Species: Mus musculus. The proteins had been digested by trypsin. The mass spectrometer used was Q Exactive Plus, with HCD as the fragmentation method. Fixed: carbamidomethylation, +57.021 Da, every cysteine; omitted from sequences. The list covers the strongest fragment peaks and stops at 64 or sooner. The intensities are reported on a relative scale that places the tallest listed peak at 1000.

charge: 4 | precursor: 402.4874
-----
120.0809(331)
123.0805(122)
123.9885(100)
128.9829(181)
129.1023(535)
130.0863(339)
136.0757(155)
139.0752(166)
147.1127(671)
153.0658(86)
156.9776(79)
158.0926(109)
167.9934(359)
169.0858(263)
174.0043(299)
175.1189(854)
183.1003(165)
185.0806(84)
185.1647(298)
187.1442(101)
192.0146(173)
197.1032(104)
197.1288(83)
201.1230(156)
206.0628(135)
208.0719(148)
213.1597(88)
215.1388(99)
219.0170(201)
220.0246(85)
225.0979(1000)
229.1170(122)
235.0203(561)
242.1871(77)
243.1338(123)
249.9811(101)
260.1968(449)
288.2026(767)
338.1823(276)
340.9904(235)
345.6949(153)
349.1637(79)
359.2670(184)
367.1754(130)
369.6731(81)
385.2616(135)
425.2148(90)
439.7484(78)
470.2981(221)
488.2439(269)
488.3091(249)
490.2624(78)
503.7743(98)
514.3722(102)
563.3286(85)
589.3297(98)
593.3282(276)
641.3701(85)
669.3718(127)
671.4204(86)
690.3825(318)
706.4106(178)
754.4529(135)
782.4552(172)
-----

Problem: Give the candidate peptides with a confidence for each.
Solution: SHISIRPSQLEVLK
Reliability: almost certain, 99%

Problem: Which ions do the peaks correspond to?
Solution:
mz,ion
147.11,y1
260.20,y2
359.27,y3
488.31,y4
225.10,b2
338.18,b3
425.21,b4
439.75,b8^2
503.77,b9^2
129.10,y1-18
130.09,y1-17
242.19,y2-18
470.30,y4-18
197.10,a2

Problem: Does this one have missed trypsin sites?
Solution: Count: 0.

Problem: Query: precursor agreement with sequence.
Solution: The theoretical value, m/z 402.4873, yields a relative error of +0.2 ppm.

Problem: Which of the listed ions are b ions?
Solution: b2, b3, b4, b8 and b9.

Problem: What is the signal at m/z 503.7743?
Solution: The m/z 503.7743 peak is b9^2, meaning the first 9 residues (SHISIRPSQ), charge 2+.